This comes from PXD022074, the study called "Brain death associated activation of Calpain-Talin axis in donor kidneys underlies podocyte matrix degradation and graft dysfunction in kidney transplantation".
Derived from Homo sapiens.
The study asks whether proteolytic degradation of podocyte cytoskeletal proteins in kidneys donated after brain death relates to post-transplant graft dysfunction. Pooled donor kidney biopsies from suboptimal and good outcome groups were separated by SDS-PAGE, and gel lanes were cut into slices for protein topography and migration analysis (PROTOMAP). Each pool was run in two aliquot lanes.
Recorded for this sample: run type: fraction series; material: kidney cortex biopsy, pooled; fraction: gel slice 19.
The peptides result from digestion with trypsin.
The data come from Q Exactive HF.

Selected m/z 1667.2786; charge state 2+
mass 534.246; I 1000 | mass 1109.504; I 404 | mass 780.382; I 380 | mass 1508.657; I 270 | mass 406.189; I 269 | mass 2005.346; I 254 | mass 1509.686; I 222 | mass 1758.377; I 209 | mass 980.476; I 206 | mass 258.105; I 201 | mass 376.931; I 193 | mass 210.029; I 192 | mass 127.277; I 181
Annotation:
| m/z | ion |
|---|---|
| 406.19 | y3 |
| 534.25 | y4 |
| 780.38 | y6 |
| 980.48 | y8 |
| 1109.50 | y9 |
| 1508.66 | y13 |
Proposed sequence: FAQENELMFLETSALTGENVEEAFVQC(+57.02)AR, probability 0.60